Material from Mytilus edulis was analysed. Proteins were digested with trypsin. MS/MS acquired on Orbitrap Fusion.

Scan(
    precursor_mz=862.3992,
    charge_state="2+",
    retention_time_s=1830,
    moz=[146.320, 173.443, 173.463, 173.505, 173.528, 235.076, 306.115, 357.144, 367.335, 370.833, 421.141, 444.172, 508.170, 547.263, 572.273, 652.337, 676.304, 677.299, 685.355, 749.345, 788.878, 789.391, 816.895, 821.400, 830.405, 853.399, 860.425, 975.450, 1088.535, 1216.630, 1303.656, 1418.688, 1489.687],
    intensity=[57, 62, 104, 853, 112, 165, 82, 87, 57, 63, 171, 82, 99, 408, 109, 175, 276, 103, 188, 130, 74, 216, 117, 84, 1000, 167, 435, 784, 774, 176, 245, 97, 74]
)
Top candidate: M(ox)SADSKIDALEGSNNR
Confidence in the match: 0.99
Calculated monoisotopic mass: 1722.7843 Da | Precursor error: -0.2 ppm | Bonds covered: 11 of 15 | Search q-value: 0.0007 | Precursor neutral mass: 1722.784 Da | Residues whose order the peaks leave open: G12-R16
Peaks accounted for:
547.263 y5
676.304 y6
789.391 y7
860.425 y8
975.450 y9
1088.535 y10
1216.630 y11
1303.656 y12
652.337 y12^2
1418.688 y13
788.878 y15^2
235.076 b2
306.115 b3
421.141 b4
508.170 b5
749.345 b7
357.144 b4-CH4SO
444.172 b5-CH4SO
572.273 b6-CH4SO
685.355 b7-CH4SO
830.405 p-CH4SO^2
853.399 p-H2O^2